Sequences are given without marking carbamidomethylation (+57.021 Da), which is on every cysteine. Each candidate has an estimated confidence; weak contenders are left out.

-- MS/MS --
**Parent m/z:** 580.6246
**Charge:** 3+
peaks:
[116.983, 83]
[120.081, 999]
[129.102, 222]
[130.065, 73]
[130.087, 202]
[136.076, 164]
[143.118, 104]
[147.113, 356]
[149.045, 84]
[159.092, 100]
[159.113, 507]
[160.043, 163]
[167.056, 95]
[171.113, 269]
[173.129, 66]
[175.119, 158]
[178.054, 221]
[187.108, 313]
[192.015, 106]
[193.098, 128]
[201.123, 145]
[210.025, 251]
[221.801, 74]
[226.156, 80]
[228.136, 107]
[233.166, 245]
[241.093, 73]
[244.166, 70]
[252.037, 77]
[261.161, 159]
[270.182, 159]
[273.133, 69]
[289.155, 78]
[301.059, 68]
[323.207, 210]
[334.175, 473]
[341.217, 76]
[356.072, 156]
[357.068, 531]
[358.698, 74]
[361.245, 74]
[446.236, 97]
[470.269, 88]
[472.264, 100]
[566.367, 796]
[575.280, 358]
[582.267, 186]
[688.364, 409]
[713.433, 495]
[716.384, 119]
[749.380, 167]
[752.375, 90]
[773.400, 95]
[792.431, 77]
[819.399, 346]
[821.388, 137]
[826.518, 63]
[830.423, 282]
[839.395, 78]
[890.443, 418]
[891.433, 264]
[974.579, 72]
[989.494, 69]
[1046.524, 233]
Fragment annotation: 147.11 y1 +K; 361.25 y3 +TL; 716.38 y6 +PEE; 358.70 y6++; 773.40 y7 +G; 830.42 y8 +G; 582.27 b4; 752.38 b6 +IG; 839.40 b7 +S; 129.10 y1-H2O; 130.09 y1-NH3; 821.39 b7-H2O; 120.08 immonium F; 136.08 immonium Y
Putative peptide: YRFDIGSAGGPEETLK (secure)
Modified residues: none | Elemental formula: C77H118N20O26 | Monoisotopic mass: 1738.8526 Da | Precursor mass error: -0.4 ppm | Share of listed intensity explained: 24% | Backbone bonds with an ion: 8 of 15 | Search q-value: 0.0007 | Measured neutral mass: 1738.852 Da

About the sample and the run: Cleavage enzyme: trypsin. Data acquired on Orbitrap Fusion. Peaks come from MaxQuant's processed lists, in which most multiply charged fragments are given as 1+.